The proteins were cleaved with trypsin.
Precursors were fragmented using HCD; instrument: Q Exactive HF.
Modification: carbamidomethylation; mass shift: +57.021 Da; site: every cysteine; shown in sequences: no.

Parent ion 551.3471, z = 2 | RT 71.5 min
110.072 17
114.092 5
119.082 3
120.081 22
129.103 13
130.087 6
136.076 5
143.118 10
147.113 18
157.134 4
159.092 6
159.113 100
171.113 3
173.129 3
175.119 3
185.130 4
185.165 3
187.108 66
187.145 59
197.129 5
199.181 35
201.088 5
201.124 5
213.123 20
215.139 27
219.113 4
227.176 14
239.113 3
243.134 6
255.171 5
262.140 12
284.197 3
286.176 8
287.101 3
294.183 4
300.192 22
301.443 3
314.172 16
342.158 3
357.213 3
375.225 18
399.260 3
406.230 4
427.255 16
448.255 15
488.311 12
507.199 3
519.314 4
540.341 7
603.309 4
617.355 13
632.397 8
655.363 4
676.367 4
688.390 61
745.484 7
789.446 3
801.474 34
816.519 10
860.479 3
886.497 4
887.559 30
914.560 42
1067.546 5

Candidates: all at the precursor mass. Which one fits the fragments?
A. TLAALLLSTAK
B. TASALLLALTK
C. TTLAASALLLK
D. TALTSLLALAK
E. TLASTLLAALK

A, sequence TLAALLLSTAK.

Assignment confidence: 99%
Annotated peaks: 147.113 [y1]; 406.230 [y4]; 519.314 [y5]; 632.397 [y6]; 745.484 [y7]; 816.519 [y8]; 887.559 [y9]; 215.139 [b2]; 286.176 [b3]; 357.213 [b4]; 129.103 [y1-H2O]; 130.087 [y1-NH3]; 201.124 [y2-NH3]; 197.129 [b2-H2O]; 187.145 [a2]
Probable second peptide in the scan: SVLIAEILDK [z=2] - 187.108 [b2]; 262.140 [y2]; 300.192 [b3]; 375.225 [y3]; 488.311 [y4]; 617.355 [y5]; 688.390 [y6]; 801.474 [y7]; 914.560 [y8]